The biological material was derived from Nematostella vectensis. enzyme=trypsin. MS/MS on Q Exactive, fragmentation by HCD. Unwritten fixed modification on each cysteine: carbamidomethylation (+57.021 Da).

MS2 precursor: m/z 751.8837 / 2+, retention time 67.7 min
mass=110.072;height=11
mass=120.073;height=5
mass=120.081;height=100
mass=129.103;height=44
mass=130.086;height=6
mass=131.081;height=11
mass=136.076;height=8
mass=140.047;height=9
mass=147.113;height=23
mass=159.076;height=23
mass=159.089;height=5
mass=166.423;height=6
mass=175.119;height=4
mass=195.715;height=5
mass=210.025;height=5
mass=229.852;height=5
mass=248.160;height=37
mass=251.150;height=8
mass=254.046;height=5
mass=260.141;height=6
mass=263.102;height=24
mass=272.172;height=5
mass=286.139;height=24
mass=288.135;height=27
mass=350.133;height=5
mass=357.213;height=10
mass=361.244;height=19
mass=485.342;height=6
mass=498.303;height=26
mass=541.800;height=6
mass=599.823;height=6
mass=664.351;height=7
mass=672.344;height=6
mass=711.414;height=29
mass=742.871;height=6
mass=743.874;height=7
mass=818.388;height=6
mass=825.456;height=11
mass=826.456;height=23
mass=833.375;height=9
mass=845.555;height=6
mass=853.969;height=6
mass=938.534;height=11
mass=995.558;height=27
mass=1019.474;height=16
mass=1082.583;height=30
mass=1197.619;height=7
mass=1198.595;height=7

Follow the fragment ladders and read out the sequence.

The neutral mass is 1501.753 Da for the 2+ precursor at m/z 751.8837.

Reading from the C-terminal end, the y series starts at water plus a proton (19.018):
y1 147.113: +128.095 = K
y2 248.160: +101.047 = T
y3 361.244: +113.084 = L/I
y4 498.303: +137.059 = H
y ion 711.414: +213.111 = a gap, perhaps G + R, or N + V
y ion 825.456: +114.042 = N
y ion 938.534: +113.078 = L/I
y ion 995.558: +57.024 = G
y ion 1082.583: +87.025 = S
y ion 1197.619: +115.036 = D
Mass difference, last y ion to MH+: 305.14 = a gap that this step does not resolve

Combined: [305.14 Da]DSGLN[213.111 Da]HLTK. These steps give only the mass of each gap. I and L are not distinguished.

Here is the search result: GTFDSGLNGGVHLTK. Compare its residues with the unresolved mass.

305.14 Da is GTF, whose residues add up to 305.138.
213.111 Da is GGV, whose residues add up to 213.111.
The whole peptide comes to 1501.753 Da, against 1501.753 measured.

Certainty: firm
Fragment ions: F immonium at 120.08, y1-H2O at 129.10, y2 at 248.16, y11 at 1082.58, y7 at 711.41, y10 at 995.56, b3-H2O at 288.14, y4 at 498.30, internal FD at 263.10, b2 at 159.08, y1 at 147.11, y3 at 361.24, a2 at 131.08, y8 at 825.46, y9 at 938.53, H immonium at 110.07, internal HL at 251.15, y12 at 1197.62, y1-NH3 at 130.09, y11++ at 541.80, prec-H2O++ at 742.87, internal FDS at 350.13